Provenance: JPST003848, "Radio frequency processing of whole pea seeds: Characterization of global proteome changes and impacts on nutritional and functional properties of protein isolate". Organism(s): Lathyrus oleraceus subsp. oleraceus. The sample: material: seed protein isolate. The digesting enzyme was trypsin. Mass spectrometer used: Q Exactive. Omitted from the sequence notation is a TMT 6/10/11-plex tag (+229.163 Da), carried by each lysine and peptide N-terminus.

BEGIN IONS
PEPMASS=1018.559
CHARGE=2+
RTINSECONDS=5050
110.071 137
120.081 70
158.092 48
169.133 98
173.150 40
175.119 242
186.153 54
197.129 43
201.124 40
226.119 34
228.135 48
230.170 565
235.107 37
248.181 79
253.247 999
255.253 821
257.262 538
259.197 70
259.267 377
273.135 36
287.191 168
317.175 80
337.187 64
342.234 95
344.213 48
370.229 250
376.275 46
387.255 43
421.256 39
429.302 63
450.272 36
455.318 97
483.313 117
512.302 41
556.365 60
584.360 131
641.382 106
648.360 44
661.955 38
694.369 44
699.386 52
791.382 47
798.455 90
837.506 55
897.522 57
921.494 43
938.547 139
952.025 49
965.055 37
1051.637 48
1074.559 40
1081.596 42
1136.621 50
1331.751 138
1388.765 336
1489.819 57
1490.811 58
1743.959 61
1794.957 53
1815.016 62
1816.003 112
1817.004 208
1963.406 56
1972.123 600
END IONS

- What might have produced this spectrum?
  GM[+15.9949]LTGPVTILNWSFVR
Match probability: 99%
Runners-up: n/a

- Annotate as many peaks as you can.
  immonium F: 120.08
y1-NH3: 158.09
y1: 175.12
whole tag: 230.17
a1: 259.20
b1: 287.19
b2-CH4SO: 370.23
y3: 421.26
b3-CH4SO: 483.31
b4-CH4SO: 584.36
b5-CH4SO: 641.38
b4: 648.36
y5: 694.37
y6-NH3: 791.38
b7-CH4SO: 837.51
y7: 921.49
b8-CH4SO: 938.55
b9-CH4SO: 1051.64
y11: 1331.75
y12: 1388.77
y13: 1489.82
y13 isotope: 1490.81